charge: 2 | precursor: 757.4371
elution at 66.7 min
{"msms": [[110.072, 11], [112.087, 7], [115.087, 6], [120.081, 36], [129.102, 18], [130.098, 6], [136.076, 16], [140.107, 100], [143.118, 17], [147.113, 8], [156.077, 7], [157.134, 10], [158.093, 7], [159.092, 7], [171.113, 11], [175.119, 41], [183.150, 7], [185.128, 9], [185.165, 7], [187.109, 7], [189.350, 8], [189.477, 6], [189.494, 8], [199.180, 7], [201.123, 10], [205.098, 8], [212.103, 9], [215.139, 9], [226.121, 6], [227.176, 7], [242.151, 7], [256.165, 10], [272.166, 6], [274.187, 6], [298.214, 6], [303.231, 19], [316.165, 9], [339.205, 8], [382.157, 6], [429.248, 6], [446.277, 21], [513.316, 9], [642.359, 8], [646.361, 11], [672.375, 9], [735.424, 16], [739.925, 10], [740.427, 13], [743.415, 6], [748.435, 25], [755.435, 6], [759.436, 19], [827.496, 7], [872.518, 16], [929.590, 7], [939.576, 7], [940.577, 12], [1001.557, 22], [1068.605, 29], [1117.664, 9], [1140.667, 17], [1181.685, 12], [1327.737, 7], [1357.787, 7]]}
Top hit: GLSVREILAELTGR
Match probability: 99%
Mods: none
Calculated mass: 1512.8624 Da
Explained intensity: 38%
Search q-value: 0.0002
Order not fixed by the main ion series: G1-L2, S3-R5, T12-G13
Ions assigned: [(112.09, "R-NH3 immonium"), (143.12, "a2"), (158.09, "y1-NH3"), (171.11, "b2"), (175.12, "y1"), (298.21, "int. ILA"), (316.17, "y3-NH3"), (339.21, "b4-H2O"), (429.25, "y4-NH3"), (446.28, "y4"), (513.32, "b5"), (642.36, "b6"), (646.36, "y6"), (672.38, "y12(2+)"), (748.44, "precursor-H2O(2+)"), (755.44, "b7"), (759.44, "y7"), (872.52, "y8"), (939.58, "b9"), (1001.56, "y9"), (1068.61, "b10"), (1181.69, "b11")]

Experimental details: The sample derives from Homo sapiens. The sample: strain: U2OS; material: cells (histone gel bands from total extract). The digest was prepared with trypsin. The peptide ions were fragmented by HCD; the mass spectrometer was Q Exactive HF.